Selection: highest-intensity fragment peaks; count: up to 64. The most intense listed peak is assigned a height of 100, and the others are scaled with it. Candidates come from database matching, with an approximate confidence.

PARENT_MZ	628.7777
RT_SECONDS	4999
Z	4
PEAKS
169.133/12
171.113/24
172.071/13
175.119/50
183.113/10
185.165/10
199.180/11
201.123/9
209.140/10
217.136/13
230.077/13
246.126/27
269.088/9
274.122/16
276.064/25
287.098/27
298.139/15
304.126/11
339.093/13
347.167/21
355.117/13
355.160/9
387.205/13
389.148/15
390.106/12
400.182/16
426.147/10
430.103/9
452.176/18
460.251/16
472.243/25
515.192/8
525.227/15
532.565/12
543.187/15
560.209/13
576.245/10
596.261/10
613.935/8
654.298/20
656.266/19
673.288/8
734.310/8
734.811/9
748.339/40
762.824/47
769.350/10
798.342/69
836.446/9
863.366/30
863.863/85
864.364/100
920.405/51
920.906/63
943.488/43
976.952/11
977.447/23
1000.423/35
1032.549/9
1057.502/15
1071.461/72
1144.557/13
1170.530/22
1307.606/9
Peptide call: IGNDC[Carbamidomethyl]LLMAGC[Carbamidomethyl]HVAHDC[Carbamidomethyl]QLGDR - almost certain
Modifications: carbamidomethylation on C5, carbamidomethylation on C11 and carbamidomethylation on C17 | Cleavages seen: 17 of 21 | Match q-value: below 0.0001 | From protein: Acyl-[acyl-carrier-protein]--UDP-N-acetylglucosamine O-acyltransferase (lpxA, Q5LSU3) | Protein positions: 107-128 | Measured neutral mass: 2511.082 Da | Order taken from the database: I1-G2, N3-D4, C17-Q18, G20-D21
Fragment assignments: 175.119 = y1, 347.167 = y3, 460.251 = y4, 748.339 = y6, 863.366 = y7, 1000.423 = y8, 1071.461 = y9, 1170.530 = y10, 654.298 = y11(2+), 734.310 = y12(2+), 762.824 = y13(2+), 798.342 = y14(2+), 532.565 = y14(3+), 863.863 = y15(2+), 576.245 = y15(3+), 920.405 = y16(2+), 613.935 = y16(3+), 976.952 = y17(2+), 171.113 = b2, 400.182 = b4, 560.209 = b5, 543.187 = b5-NH3, 656.266 = b6-NH3, 769.350 = b7-NH3, 172.071 = internal GN, 230.077 = internal ND, 246.126 = internal C[Carbamidomethyl]L-CO, 274.122 = internal C[Carbamidomethyl]L, 276.064 = internal DC[Carbamidomethyl], 287.098 = internal GND, 355.117 = internal GC[Carbamidomethyl]H, 387.205 = internal C[Carbamidomethyl]LL, 389.148 = internal DC[Carbamidomethyl]L, 390.106 = internal NDC[Carbamidomethyl], 734.811 = y12(2+)+i, 864.364 = y15(2+)+i, 920.906 = y16(2+)+i, 977.447 = y17(2+)+i

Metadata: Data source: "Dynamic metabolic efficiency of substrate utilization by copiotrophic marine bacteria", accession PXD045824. Species in the dataset: Alteromonas macleodii and Ruegeria pomeroyi DSS-3. Conditions of this sample: strain: DSS-3; material: cells; medium: acetate. Proteins were subjected to digestion with trypsin. The mass spectrometer used for acquisition was Orbitrap Fusion.